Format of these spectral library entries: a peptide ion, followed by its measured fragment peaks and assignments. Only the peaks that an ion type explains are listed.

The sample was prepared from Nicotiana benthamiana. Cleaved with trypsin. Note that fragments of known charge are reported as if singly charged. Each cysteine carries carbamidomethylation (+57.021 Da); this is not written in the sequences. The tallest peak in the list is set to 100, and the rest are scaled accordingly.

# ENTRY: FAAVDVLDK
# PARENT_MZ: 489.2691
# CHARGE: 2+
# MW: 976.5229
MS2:
120.081 | 100 (imm F)
129.102 | 7 (y1-H2O)
130.086 | 4 (y1-NH3)
143.118 | 11 (internal AV-CO)
147.113 | 7 (y1)
171.113 | 5 (internal AV)
191.118 | 53 (a2)
215.102 | 3 (internal VD)
219.113 | 35 (b2)
262.140 | 8 (y2)
286.139 | 7 (internal AVD)
290.149 | 10 (b3)
314.171 | 2 (internal VDV)
357.211 | 4 (y3-H2O)
375.223 | 12 (y3)
385.208 | 7 (internal AVDV)
589.318 | 17 (y5)
688.388 | 18 (y6)
759.424 | 70 (y7)
830.461 | 32 (y8)
Est. probability: 0.99

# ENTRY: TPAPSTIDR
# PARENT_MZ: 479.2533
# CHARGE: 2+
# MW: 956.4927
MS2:
141.102 | 7 (internal PA-CO)
169.097 | 9 (internal PA)
171.113 | 13 (a2)
175.119 | 19 (y1)
199.108 | 22 (b2)
252.134 | 4 (b3-H2O)
270.145 | 13 (b3)
591.309 | 7 (y5)
688.362 | 100 (y6)
759.399 | 31 (y7)
856.452 | 16 (y8)
Est. probability: 0.99

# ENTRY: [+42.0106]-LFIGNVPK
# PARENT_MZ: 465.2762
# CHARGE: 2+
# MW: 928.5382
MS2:
120.081 | 19 (imm F)
128.107 | 100 (a1)
129.102 | 8 (y1-H2O)
147.112 | 6 (y1)
226.154 | 6 (y2-H2O)
244.165 | 63 (y2)
275.175 | 63 (a2)
285.157 | 15 (b2-H2O)
303.170 | 29 (b2)
384.224 | 7 (internal IGNV)
514.299 | 44 (y5)
627.382 | 72 (y6)
774.450 | 31 (y7)
Est. probability: 0.85

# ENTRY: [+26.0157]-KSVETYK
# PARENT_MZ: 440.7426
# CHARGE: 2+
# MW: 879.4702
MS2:
127.123 | 6 (a1)
129.102 | 34 (y1-H2O)
130.086 | 20 (y1-NH3)
136.076 | 30 (imm Y)
147.113 | 39 (y1)
155.118 | 12 (b1)
242.150 | 4 (b2)
310.175 | 8 (y2)
341.219 | 3 (b3)
411.223 | 7 (y3)
431.740 | 4 (precursor-H2O^2+)
453.234 | 7 (b4-NH3)
470.263 | 4 (b4)
553.299 | 6 (b5-H2O)
554.281 | 16 (b5-NH3)
571.312 | 8 (b5)
639.334 | 10 (y5)
726.367 | 19 (y6)
734.370 | 4 (b6)
880.482 | 100 (precursor)
Est. probability: 0.90